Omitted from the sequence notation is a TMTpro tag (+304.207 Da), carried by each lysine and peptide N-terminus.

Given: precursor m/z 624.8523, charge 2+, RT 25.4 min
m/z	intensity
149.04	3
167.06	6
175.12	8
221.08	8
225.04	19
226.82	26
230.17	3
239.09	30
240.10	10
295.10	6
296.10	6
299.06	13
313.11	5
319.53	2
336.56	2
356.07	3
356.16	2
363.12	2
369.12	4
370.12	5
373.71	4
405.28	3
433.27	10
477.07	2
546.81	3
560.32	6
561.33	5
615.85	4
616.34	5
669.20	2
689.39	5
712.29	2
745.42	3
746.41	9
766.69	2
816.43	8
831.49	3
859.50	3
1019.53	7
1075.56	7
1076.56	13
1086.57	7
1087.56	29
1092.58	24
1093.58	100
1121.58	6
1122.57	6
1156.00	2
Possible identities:
* QQQGLSQR (confidence 0.90)
Formula: C45[13C]7H90N16[15N]2O17 | Monoisotopic mass: 1247.6907 Da | Error: -0.5 ppm | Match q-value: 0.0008 | Observed mass: 1247.690 Da | Order taken from the database: S6-Q7
Fragment matches: y1 = 175.12; a1 = 405.28; b1 = 433.27; y5 = 560.32; b2 = 561.33; parent-H2O^2+ = 615.85; parent-NH3^2+ = 616.34; b3 = 689.39; b4 = 746.41; y7 = 816.43; b5 = 859.50

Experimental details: Proteins were cut into peptides with trypsin. Instrument: Orbitrap Fusion Lumos.